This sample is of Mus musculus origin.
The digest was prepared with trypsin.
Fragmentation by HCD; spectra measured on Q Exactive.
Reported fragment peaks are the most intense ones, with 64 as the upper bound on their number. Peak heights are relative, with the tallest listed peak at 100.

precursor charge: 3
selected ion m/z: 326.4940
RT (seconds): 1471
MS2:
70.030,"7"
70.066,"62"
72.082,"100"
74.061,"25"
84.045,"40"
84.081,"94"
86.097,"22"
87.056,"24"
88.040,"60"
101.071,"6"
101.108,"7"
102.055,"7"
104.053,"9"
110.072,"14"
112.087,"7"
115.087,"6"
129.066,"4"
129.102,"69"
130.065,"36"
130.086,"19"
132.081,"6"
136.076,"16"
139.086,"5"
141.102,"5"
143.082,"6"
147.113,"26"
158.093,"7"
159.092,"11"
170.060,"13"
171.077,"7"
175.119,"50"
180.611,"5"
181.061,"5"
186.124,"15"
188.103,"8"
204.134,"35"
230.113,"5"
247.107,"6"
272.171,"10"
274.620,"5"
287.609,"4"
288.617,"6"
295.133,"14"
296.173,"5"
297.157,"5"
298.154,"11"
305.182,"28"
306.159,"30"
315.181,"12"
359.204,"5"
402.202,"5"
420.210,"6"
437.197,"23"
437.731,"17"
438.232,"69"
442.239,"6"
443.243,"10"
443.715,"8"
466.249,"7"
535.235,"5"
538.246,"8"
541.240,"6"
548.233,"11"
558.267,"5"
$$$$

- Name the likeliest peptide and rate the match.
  {"KWQDDTGK": "99%"}

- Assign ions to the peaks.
  * 74.061 = y1 2+
* 84.045 = Imm-Q-NH3
* 84.081 = Imm-K-NH3
* 88.040 = Imm-D
* 101.071 = Imm-Q
* 101.108 = a1
* 129.102 = y1-H2O
* 130.086 = y1-NH3
* 147.113 = y1
* 158.093 = b2 2+
* 159.092 = Imm-W
* 186.124 = y2-H2O
* 204.134 = y2
* 298.154 = b2-NH3
* 305.182 = y3
* 315.181 = b2
* 402.202 = y4-H2O
* 420.210 = y4
* 443.243 = b3
* 535.235 = y5
* 541.240 = b4-NH3
* 558.267 = b4

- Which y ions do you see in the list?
  y1, y2, y3, y4 and y5.

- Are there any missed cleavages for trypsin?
  After K1; 1 in total.

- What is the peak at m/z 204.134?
  m/z 204.134 is identified as y2, representing the last 2 residues (GK), charge 1+.

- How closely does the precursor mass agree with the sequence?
  That is an error of -1.3 ppm, since the calculated m/z is 326.4944.